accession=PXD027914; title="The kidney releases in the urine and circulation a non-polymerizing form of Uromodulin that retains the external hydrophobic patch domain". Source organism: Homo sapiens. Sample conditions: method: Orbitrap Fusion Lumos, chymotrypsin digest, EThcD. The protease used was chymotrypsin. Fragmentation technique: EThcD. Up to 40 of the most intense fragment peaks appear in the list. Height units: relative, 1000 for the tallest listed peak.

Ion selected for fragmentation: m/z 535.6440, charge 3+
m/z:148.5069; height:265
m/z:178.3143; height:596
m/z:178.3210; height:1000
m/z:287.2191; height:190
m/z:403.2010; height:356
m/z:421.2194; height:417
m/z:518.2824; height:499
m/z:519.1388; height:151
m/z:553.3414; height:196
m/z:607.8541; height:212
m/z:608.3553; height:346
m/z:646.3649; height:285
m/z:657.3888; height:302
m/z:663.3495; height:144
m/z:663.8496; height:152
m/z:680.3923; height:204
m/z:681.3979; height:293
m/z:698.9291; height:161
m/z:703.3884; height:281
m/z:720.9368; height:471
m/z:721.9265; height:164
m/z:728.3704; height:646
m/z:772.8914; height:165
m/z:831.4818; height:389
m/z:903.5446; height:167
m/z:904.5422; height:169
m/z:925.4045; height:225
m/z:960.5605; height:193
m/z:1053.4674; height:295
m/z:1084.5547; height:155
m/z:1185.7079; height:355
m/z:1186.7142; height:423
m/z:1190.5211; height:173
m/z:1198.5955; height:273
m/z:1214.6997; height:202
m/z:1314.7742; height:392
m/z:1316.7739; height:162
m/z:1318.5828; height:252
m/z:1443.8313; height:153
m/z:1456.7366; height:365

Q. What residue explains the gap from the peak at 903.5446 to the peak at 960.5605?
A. gap=57.0159; residue=glycine (G); residue mass=57.0215

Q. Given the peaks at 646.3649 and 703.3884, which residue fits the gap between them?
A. A gap of 57.0235 fits glycine (G), residue mass 57.0215.

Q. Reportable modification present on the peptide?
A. Negative.

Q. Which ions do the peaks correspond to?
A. 720.94 -> c_13++ | 1186.71 -> z_11+H | 421.22 -> c_3 | 1314.77 -> z_12+H | 831.48 -> c_7 | 1185.71 -> z_11 | 657.39 -> z_12++ | 646.36 -> c_5 | 703.39 -> c_6 | 607.85 -> c_11++ | 1214.70 -> c_11 | 960.56 -> z_9 | 904.54 -> z_8 isotope | 903.54 -> z_8

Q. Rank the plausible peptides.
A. FQQKPGKAPKSLIY - 99%

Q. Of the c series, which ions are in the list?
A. c3, c5, c6, c7, c11 and c13.

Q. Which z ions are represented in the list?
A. z8, z9, z11 and z12.

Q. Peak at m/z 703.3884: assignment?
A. Ion: c_6. m/z: 703.3884. Corresponds to the first 6 residues (FQQKPG), charge 1+.